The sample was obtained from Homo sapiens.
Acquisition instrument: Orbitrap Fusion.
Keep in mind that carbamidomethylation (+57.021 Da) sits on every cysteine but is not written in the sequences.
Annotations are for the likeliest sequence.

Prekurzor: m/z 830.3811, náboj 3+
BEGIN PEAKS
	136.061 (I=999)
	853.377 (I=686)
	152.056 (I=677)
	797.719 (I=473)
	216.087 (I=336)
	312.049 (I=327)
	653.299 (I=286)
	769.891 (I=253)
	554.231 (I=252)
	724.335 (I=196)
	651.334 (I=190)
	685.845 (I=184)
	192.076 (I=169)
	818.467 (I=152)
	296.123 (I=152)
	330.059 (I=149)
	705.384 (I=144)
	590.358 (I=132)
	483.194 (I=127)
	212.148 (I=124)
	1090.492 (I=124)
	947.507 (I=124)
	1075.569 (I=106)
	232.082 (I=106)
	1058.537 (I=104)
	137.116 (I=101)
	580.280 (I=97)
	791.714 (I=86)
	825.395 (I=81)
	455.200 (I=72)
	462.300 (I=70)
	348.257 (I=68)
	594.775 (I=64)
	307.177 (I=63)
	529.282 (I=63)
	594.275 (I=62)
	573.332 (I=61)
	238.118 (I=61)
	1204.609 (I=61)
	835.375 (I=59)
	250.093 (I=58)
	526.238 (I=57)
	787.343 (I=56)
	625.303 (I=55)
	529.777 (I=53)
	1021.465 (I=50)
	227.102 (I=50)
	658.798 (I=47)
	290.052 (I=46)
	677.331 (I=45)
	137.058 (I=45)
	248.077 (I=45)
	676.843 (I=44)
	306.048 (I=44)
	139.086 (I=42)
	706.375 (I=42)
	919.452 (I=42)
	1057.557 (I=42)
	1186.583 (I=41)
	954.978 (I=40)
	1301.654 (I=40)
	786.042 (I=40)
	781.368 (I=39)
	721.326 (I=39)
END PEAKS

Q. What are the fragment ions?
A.
ion	m/z
y2 +GK(+8.01)	212.15
y3 +K(+8.01)	348.26
y4 +N	462.30
y5 +Q	590.36
y6 +D	705.38
y7 +L	818.47
y8 +E	947.51
y9 +Q	1075.57
y10 +E	1204.61
y11 +P	1301.65
y11++	651.33
b6	483.19
b7 +A	554.23
b8 +V	653.30
b9 +A	724.34
b10 +E	853.38
b12 +PA	1021.47
y1-H2O	137.12
y5-NH3	573.33
y9-H2O	1057.56
y9-NH3	1058.54
y9-H2O++	529.28
y9-NH3++	529.78
y12-H3PO4++	685.85
y14-H3PO4++	769.89
y18-H3PO4++	954.98
b13-H3PO4	1090.49
b14-H3PO4++	594.28
b15-H3PO4++	658.80
b17-H3PO4++	787.34
a6	455.20
a7	526.24
a8	625.30
precursor-H3PO4+++	797.72
int. EP	227.10
b14-H3PO4++ M+1	594.78
y6 M+1	706.38

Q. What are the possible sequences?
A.
1. SGGSGHAVAEPAS(+79.97)PEQELDQNK(+8.01)GK(+8.01) (very high)

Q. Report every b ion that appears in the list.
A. b6, b7, b8, b9, b10 and b12.

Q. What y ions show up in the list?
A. y2, y3, y4, y5, y6, y7, y8, y9, y10 and y11.